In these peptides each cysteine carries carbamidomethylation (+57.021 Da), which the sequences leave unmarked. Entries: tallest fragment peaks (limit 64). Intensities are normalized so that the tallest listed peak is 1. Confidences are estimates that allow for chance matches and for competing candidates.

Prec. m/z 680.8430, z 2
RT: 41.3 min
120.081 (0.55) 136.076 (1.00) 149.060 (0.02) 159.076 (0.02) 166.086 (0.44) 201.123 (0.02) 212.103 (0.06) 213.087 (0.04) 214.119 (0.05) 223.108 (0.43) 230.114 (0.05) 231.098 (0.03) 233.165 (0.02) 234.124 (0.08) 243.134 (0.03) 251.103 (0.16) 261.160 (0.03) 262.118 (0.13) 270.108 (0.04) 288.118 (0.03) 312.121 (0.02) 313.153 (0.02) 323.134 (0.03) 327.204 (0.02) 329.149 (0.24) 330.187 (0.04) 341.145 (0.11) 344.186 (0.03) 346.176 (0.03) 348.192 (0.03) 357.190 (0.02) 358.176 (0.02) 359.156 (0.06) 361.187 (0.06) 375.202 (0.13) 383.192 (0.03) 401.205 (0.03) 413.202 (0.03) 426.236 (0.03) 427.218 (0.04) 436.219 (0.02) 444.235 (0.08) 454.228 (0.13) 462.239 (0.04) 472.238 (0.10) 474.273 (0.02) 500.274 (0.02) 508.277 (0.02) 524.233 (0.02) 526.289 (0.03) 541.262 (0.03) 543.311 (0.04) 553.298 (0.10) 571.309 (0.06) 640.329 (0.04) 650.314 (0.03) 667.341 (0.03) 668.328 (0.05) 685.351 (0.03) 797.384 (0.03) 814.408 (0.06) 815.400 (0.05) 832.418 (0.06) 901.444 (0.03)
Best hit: AGTELVNFLSYF (prob. 0.99)
Theoretical neutral mass: 1359.6711 Da
Share of listed intensity explained: 86%
Observed mass: 1359.671 Da
Termini: one end was not made by the enzyme
Order taken from the database: A1-T3, L9-S10
Annotation:
y1: 166.086
y2: 329.149
b3: 230.114
b4: 359.156
b5: 472.238
b6: 571.309
b7: 685.351
b8: 832.418
b3-H2O: 212.103
b4-H2O: 341.145
b5-H2O: 454.228
b6-H2O: 553.298
b7-H2O: 667.341
b7-NH3: 668.328
b8-H2O: 814.408
b8-NH3: 815.400
a6: 543.311
internal GT: 159.076
internal LS: 201.123
internal TE-H2O: 213.087
internal VN: 214.119
internal SY-CO: 223.108
internal TE: 231.098
internal FL-CO: 233.165
internal NF-CO: 234.124
internal EL: 243.134
internal SY: 251.103
internal FL: 261.160
internal NF: 262.118
internal GTE-H2O: 270.108
internal GTE: 288.118
internal LVN: 327.204
internal FLS: 348.192
internal VNF: 361.187
internal NFL: 375.202
internal GTEL: 401.205
internal LVNF: 474.273
imm(F): 120.081
imm(Y): 136.076

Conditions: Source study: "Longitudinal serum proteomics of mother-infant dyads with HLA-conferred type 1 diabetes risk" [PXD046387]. The sample under study is from Homo sapiens. The protease here was trypsin. Instrument and fragmentation method: Q Exactive HF, HCD.